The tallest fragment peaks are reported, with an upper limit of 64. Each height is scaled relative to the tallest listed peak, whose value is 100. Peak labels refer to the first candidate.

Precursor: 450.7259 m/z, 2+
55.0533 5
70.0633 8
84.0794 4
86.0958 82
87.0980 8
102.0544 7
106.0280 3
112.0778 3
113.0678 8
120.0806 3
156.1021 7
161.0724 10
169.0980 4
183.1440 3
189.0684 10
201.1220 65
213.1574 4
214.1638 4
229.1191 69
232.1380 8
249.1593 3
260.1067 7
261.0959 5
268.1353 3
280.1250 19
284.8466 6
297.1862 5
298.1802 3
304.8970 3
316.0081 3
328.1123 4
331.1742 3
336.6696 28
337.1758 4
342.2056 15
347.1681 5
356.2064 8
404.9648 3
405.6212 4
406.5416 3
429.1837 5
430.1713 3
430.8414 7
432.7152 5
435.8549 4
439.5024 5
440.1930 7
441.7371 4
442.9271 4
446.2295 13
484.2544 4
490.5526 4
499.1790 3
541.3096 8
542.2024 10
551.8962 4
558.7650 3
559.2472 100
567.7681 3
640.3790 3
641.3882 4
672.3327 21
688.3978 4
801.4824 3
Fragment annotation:
y2: 232.1380
y3: 347.1681
y5: 559.2472
y5++: 280.1250
y6: 672.3327
y6++: 336.6696
b2: 229.1191
b3: 342.2056
a2: 201.1220
int. PDD: 328.1123
immonium P: 70.0633
immonium L/I: 86.0958
immonium L/I 13C: 87.0980
Leading candidate: DLLPDDGR (0.75)

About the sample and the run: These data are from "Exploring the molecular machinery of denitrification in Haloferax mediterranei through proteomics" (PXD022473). organism=Haloferax mediterranei ATCC 33500. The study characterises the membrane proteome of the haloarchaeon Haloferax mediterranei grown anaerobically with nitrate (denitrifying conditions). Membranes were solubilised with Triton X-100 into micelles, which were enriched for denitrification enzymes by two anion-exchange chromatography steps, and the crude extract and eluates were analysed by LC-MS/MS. Cleaved with trypsin. Spectra were acquired by CID fragmentation.